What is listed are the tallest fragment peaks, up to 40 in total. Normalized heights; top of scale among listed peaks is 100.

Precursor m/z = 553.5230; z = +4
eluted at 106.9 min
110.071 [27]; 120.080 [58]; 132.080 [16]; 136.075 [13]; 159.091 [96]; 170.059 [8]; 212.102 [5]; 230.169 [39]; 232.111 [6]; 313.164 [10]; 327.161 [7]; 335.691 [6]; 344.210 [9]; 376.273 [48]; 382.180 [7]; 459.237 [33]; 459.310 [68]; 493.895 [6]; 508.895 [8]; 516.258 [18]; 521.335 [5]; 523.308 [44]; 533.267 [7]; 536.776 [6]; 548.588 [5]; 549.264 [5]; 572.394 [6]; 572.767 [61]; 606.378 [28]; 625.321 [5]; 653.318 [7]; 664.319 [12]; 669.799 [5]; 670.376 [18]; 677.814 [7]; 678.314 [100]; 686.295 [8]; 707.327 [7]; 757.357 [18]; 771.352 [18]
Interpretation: [+229.1629]-NDGHYRGDPNWFM[+15.9949]K[+229.1629]
Chance of being right: 99%
Not ruled out: nothing close
Elemental formula: C93[13C]8H145N25[15N]2O27S | Calculated mass: 2210.0733 Da | Bonds covered: 9 of 13 | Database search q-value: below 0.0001 | Precursor neutral mass: 2210.063 Da | Residues whose order the peaks leave open: Y5-D8, P9-N10
Peak labels:
110.07,immonium H
120.08,immonium F
136.08,immonium Y
159.09,immonium W
212.10,int. PN
230.17,intact tag
327.16,b4^2
335.69,y3^2
344.21,b1
376.27,y1
382.18,b8^3
459.24,b2
459.31,y2-CH4SO
516.26,b3
523.31,y2
549.26,precursor-NH3^4
572.77,b8^2
606.38,y3-CH4SO
625.32,a4
653.32,b4
669.80,b10-NH3^2
670.38,y3
678.31,b10^2
771.35,b11^2

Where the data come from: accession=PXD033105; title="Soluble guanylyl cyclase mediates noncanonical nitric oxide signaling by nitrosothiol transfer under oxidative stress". Species listed for the study: Mus musculus and Rattus norvegicus. The protein sample was treated with trypsin for digestion. Run on Q Exactive HF.